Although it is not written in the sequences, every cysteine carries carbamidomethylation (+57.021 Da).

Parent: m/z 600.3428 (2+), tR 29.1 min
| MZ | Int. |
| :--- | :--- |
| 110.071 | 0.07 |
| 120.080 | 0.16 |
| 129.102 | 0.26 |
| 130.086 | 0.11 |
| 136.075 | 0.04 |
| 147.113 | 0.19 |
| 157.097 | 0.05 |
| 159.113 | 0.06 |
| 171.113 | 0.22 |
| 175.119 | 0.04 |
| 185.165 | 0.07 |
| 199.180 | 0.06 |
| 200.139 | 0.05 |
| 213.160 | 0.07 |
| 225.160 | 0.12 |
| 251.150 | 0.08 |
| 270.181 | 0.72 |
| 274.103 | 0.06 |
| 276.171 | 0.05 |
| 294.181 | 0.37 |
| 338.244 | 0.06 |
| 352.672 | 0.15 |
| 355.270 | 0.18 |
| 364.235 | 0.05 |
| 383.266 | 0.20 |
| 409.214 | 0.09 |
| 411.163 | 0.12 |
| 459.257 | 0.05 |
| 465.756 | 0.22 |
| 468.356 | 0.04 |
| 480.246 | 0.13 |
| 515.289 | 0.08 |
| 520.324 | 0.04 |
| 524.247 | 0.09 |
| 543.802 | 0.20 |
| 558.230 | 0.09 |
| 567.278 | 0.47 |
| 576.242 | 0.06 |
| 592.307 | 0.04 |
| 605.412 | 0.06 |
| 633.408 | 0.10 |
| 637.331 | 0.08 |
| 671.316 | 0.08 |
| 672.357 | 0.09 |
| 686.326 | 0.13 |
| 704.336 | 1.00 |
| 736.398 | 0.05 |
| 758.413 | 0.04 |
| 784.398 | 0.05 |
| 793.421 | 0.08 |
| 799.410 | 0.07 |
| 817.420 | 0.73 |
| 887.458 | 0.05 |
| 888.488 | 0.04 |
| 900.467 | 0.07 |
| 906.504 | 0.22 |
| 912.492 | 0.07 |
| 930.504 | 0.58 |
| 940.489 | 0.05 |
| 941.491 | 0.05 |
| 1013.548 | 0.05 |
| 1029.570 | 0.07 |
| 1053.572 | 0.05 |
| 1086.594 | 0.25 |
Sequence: LGVLLHSGEFK
Reliability: 99%
PTMs: none; Molecular formula: C56H90N14O15; Calculated monoisotopic mass: 1198.6710 Da; Precursor error: +0.0 ppm; Intensity explained: 83%; Bond coverage: 9 of 10; Taxon: Flavobacterium johnsoniae; Order not shown by the fragments: G8-E9
Identified fragments:
mz,ion
147.113,y1
294.181,y2
480.246,y4
567.278,y5
704.336,y6
352.672,y6^2
817.420,y7
409.214,y7^2
930.504,y8
465.756,y8^2
1029.570,y9
515.289,y9^2
1086.594,y10
543.802,y10^2
171.113,b2
270.181,b3
383.266,b4
633.408,b6
906.504,b9
1053.572,b10
129.102,y1-18
130.086,y1-17
276.171,y2-18
686.326,y6-18
799.410,y7-18
912.492,y8-18
888.488,b9-18
355.270,a4
605.412,a6
157.097,internal GV
185.165,internal VL-28
213.160,internal VL
251.150,internal LH
274.103,internal SGE
364.235,internal LLH
411.163,internal HSGE
110.071,imm(H)
120.080,imm(F)

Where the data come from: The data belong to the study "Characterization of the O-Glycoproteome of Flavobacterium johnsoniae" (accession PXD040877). Species sampled: Flavobacterium johnsoniae UW101. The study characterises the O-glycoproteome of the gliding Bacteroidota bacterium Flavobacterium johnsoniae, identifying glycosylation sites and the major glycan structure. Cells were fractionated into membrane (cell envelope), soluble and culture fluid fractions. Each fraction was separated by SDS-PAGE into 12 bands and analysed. Proteins were cut into peptides with trypsin. Mass spectrometer used: Orbitrap Fusion Lumos.